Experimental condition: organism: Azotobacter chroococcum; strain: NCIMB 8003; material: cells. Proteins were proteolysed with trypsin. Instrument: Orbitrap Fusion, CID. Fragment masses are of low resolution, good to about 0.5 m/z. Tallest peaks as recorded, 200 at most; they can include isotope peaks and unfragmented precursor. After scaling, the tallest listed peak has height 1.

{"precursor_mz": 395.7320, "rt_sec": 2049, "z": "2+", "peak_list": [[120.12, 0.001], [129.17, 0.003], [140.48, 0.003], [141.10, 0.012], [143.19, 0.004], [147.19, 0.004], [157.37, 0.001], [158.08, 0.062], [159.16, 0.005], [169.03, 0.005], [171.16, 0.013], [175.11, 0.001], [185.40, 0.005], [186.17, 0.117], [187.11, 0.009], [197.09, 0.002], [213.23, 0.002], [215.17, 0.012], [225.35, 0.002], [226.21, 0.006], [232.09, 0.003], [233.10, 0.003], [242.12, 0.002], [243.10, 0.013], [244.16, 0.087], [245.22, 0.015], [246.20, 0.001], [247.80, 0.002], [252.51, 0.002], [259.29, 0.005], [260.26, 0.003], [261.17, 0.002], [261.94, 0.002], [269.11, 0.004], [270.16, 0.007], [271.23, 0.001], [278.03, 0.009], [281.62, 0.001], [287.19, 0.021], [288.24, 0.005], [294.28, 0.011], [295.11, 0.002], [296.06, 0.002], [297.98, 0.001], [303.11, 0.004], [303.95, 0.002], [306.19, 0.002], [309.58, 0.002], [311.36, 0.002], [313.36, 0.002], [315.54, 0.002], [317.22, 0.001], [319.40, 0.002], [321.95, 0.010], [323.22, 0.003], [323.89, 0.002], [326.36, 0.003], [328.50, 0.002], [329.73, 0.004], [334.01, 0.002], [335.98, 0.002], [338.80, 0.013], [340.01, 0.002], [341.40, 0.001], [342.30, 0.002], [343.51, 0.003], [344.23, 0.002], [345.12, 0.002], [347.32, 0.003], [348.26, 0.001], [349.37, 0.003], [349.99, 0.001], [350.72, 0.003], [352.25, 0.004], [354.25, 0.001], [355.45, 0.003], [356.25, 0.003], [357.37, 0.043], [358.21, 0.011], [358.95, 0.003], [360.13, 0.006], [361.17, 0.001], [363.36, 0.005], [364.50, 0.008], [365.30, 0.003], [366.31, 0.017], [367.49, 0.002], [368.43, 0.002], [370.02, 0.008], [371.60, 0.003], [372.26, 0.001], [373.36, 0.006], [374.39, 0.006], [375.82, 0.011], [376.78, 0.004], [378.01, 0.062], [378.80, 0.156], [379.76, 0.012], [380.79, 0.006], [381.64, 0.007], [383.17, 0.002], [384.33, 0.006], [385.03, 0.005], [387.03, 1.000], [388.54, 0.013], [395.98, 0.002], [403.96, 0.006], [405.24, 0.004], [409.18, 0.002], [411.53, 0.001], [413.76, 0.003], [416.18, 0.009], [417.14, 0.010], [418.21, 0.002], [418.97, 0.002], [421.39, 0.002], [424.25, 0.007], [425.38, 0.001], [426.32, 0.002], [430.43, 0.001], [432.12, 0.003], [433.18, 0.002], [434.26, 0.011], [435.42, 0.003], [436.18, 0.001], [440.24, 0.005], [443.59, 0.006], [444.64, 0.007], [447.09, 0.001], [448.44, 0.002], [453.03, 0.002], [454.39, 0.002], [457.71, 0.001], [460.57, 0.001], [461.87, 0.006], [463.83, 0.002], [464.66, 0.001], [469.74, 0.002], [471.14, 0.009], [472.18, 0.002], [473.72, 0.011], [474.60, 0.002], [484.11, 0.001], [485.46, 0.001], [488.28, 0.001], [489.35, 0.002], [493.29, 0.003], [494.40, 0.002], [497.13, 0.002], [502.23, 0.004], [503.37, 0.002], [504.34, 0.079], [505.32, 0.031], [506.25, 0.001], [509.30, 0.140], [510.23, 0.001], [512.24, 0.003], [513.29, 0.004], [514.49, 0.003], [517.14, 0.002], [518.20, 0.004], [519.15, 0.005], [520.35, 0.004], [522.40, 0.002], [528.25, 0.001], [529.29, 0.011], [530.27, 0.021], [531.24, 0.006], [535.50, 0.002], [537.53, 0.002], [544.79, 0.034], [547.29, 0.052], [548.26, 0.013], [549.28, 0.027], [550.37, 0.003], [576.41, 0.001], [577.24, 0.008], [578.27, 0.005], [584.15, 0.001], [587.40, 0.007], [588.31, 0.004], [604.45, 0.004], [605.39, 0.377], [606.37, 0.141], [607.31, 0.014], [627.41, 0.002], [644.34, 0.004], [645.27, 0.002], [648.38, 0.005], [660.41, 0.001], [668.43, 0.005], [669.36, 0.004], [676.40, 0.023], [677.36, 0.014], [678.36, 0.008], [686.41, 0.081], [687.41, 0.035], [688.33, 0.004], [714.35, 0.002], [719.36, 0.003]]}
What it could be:
1) NATFIPK | almost certain, 98%
Modifications: none
Elemental formula: C37H59N9O10
Precursor mass error: +13.8 ppm
Share of listed intensity explained: 62%
Bond coverage: 5 of 6
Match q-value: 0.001
Measured neutral mass: 789.449 Da
Labelled peaks: 387.03: p-H2O++ | 605.39: y5 | 606.37: y5 13C | 186.17: b2 | 244.16: y2 | 504.34: y4 | 158.08: a2 | 547.29: b5 | 357.37: y3 | 505.32: y4 13C | 676.40: y6 | 287.19: b3 | 530.27: b5-NH3 | 548.26: b5 13C | 358.21: y3 13C | 531.24: b5-NH3 13C